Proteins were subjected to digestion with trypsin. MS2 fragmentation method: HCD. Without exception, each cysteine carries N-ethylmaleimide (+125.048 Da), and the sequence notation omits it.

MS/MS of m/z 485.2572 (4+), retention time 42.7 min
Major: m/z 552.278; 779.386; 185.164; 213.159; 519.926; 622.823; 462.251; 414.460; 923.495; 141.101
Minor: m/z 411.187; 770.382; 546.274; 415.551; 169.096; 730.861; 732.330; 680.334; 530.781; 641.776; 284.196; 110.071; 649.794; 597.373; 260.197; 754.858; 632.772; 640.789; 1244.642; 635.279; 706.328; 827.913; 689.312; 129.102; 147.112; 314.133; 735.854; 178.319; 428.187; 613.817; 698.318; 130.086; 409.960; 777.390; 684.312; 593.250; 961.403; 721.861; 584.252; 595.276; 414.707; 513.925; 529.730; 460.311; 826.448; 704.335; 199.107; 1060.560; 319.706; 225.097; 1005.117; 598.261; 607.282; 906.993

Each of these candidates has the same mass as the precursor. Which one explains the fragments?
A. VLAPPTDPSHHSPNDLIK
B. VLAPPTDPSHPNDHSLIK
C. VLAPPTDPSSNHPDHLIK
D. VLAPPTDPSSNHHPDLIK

B
Matches (b and y ions) = 17 for A, 21 for B, 15 for C and 15 for D.

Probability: 99%
Fragment matches: 110.071 is immonium H, 129.102 is y1-H2O, 130.086 is y1-NH3, 141.101 is int(AP-CO), 147.112 is y1, 169.096 is int(AP), 185.164 is a2, 199.107 is int(PT), 213.159 is b2, 225.097 is int(SH), 260.197 is y2, 284.196 is b3, 314.133 is int(PTD), 411.187 is int(PPTD), 414.460 is y15 4+, 414.707 is y15 4+ isotope, 415.551 is y11 3+, 460.311 is y4, 462.251 is y8 2+, 519.926 is y14 3+, 530.781 is y9 2+, 552.278 is y15 3+, 595.276 is int(PPTDPS), 597.373 is y5, 613.817 is b12 2+, 622.823 is y11 2+, 635.279 is int(PTDPSH), 680.334 is y12 2+, 721.861 is y13-H2O 2+, 730.861 is y13 2+, 770.382 is y14-H2O 2+, 779.386 is y14 2+, 826.448 is y7, 827.913 is y15 2+, 923.495 is y8, 1060.560 is y9, 1244.642 is y11